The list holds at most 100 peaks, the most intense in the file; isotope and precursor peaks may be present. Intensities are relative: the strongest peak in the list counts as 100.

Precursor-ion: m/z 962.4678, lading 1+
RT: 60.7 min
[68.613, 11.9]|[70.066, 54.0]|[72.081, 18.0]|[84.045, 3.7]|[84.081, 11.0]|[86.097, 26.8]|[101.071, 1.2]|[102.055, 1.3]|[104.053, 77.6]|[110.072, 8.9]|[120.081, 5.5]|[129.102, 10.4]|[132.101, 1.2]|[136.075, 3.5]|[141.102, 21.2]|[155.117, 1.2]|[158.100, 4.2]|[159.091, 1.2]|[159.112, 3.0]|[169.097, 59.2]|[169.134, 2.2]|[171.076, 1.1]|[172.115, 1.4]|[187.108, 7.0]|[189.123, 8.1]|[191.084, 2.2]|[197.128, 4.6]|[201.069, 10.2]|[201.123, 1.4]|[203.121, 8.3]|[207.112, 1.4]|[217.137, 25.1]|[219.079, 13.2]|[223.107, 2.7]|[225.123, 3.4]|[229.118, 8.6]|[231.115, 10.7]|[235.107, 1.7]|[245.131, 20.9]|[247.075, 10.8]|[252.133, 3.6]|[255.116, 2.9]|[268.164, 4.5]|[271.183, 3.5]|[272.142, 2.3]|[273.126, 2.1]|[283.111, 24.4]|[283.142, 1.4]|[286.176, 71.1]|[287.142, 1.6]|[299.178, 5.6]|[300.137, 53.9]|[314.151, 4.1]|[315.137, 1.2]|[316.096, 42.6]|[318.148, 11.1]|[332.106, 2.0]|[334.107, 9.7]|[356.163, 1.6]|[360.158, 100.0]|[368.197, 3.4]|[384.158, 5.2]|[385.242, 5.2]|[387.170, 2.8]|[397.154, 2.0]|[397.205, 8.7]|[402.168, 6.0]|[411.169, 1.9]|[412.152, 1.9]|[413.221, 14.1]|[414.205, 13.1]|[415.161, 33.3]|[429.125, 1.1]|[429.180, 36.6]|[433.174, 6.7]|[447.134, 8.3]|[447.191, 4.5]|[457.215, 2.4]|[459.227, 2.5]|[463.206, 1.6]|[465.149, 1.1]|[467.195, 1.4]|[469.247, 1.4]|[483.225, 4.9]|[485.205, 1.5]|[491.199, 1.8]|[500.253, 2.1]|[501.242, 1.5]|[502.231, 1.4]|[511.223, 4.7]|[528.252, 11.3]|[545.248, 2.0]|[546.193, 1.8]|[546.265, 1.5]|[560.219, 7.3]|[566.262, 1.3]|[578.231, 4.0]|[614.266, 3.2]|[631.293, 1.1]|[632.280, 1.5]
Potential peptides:
1. MLDMSVPAV 99%
Mods: none
Theoretical neutral mass: 961.4613 Da
Mass error: -0.8 ppm
Matched intensity: 67%
Protein match: Lon protease homolog 2, peroxisomal (LONP2, Q86WA8)
Protein positions: 160-168
Taxon: Homo sapiens
Neutral mass: 961.461 Da
Stretches of unproven order: M1-L2, A8-V9
Peak assignments:
ion	m/z
imm P	70.066
imm V	72.081
imm L/I	86.097
imm M	104.053
internal PA-CO	141.102
internal SV-CO	159.112
internal PA	169.097
internal VP-CO	169.134
internal SV	187.108
y_2	189.123
internal MS-CO	191.084
internal VP	197.128
internal MS-H2O	201.069
internal LD-CO	201.123
a_2	217.137
internal MS	219.079
internal LD	229.118
b_2	245.131
internal DM	247.075
y_3-H2O	268.164
y_3	286.176
internal MSV-H2O	300.137
internal DMS-H2O	316.096
internal MSV	318.148
internal DMS	334.107
b_3	360.158
y_4	385.242
internal DMSV	433.174
internal LDMS	447.191
a_4	463.206
b_4	491.199
b_5-H2O	560.219
b_5	578.231

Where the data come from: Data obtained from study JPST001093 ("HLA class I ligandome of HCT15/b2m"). The sample was prepared from Homo sapiens. Immunopeptidomics study profiling the HLA class I ligandome (peptides presented by HLA class I) of the colorectal cancer cell line HCT15 carrying beta-2-microglobulin (HCT15/b2m). HLA class I complexes were immunoprecipitated with the W6/32 antibody and the eluted peptides analysed by LC-MS/MS; a single run is deposited. Undigested sample; no protease applied. Acquisition was done on Q Exactive.